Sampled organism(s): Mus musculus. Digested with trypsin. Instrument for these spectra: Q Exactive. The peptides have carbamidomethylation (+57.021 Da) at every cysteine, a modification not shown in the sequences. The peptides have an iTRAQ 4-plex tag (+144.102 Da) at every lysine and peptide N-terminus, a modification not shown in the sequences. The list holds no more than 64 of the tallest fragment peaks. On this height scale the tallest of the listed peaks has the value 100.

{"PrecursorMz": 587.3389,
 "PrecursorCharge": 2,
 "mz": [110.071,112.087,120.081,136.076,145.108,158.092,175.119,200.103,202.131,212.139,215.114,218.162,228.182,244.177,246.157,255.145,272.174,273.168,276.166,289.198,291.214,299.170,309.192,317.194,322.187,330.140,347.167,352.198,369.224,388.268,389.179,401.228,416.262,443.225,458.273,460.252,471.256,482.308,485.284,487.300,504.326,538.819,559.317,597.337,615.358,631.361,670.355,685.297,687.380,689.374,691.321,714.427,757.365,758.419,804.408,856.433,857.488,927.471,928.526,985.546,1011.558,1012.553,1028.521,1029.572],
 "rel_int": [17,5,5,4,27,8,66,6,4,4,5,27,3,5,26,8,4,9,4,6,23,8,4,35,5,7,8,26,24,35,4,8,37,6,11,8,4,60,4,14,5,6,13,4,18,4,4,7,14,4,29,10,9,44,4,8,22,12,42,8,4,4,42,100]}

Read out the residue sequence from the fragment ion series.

Precursor (2+) at m/z 587.3389: neutral mass 1172.663 Da.

y ladder, starting at 19.018 for water plus a proton, read from the C-terminus:
y1 175.119: +156.101 = R
y3 347.167: +172.048 = a gap consistent with D + G
y4 460.252: +113.085 = L/I
y5 559.317: +99.065 = V
y6 687.380: +128.063 = Q
y7 758.419: +71.039 = A
y8 857.488: +99.069 = V
y9 928.526: +71.038 = A
Gap from the last y ion to MH+: 245.14 = T with the terminal +144.10

The b series is read from the N-terminus and starts from a proton (1.007):
b1 246.157: +245.150 = T with the terminal +144.10
b2 317.194: +71.037 = A
b3 416.262: +99.068 = V
b4 487.300: +71.038 = A
b5 615.358: +128.058 = Q
b6 714.427: +99.069 = V

Combined: TAVAQVL[172.048]R. These steps give only the mass of each gap. Mass does not tell L from I, so L stands for either.

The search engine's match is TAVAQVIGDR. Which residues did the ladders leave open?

172.048 = GD (calculated 172.048)
Whole peptide: calculated 1172.664 Da, measured 1172.663.

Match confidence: 99%
Annotated peaks:
| m/z | ion |
|---|---|
| 175.119 | y1+ |
| 758.419 | y7+ |
| 928.526 | y9+ |
| 416.262 | b3+ |
| 388.268 | a3+ |
| 317.194 | b2+ |
| 145.108 | intact tag |
| 218.162 | a1+ |
| 246.157 | b1+ |
| 857.488 | y8+ |
| 615.358 | b5+ |
| 687.380 | y6+ |
| 487.300 | b4+ |
| 559.317 | y5+ |
| 714.427 | b6+ |
| 347.167 | y3+ |
| 158.092 | y1-NH3+ |
| 299.170 | internal-VAQ |
| 460.252 | y4+ |
| 330.140 | y3-NH3+ |
| 443.225 | y4-NH3+ |
| 289.198 | a2+ |
| 200.103 | internal-AQ |
| 112.087 | Imm-R-NH3 |
| 670.355 | y6-NH3+ |